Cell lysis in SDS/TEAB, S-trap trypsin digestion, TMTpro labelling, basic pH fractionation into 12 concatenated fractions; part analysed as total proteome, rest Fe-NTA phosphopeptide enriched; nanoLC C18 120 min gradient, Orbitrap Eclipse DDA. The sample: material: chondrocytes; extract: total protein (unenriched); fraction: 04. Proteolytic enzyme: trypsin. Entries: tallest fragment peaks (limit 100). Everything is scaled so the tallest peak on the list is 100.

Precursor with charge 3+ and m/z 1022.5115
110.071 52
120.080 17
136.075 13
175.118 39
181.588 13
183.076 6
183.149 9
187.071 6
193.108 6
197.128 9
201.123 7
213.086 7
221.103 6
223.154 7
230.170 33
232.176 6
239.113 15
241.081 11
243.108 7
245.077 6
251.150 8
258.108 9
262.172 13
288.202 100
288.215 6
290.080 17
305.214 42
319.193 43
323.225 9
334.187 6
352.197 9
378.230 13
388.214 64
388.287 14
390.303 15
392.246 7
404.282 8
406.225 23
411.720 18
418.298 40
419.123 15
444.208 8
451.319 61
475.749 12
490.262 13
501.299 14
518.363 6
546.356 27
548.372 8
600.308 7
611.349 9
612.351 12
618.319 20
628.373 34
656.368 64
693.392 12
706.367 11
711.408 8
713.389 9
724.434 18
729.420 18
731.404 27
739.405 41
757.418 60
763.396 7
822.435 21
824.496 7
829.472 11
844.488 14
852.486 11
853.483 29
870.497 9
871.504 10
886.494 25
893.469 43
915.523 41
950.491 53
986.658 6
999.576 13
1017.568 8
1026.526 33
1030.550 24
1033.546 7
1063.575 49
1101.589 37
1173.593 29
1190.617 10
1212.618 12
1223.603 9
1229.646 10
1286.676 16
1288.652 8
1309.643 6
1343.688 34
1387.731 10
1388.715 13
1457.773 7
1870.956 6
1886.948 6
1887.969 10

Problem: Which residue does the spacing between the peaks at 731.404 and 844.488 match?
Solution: The residue mass of leucine or isoleucine (L/I) is 113.084, which matches the gap of 113.084.

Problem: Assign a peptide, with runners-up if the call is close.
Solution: (tmtpro)-LQM(ox)EAGLC(cam)EEQLNQADALLQSDIR (99%)

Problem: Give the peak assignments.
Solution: y1 (175.118); internal EAG (258.108); y2 (288.202); whole tag (305.214); a1 (390.303); b1 (418.298); internal C(cam)EE (419.123); internal LQSD (444.208); y4 (490.262); a2 (518.363); b2 (546.356); y5-H2O (600.308); y5 (618.319); b3 (693.392); y6-H2O (713.389); y6 (731.404); b4 (822.435); b5-CH4SO (829.472); y7 (844.488); b6-CH4SO (886.494); b5 (893.469); y8 (915.523); b6 (950.491); b7-CH4SO (999.576); y9 (1030.550); b7 (1063.575); y10 (1101.589); y11-NH3 (1212.618); b8 (1223.603); y11 (1229.646); b9-CH4SO (1288.652); y12 (1343.688)

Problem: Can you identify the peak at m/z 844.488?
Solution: m/z 844.488 is y7: the last 7 residues (LLQSDIR), charge 1+.

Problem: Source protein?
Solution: Plectin (Plec, Q9QXS1), residues 549 to 572.

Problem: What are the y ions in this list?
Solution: y1, y2, y4, y5, y6, y7, y8, y9, y10, y11 and y12.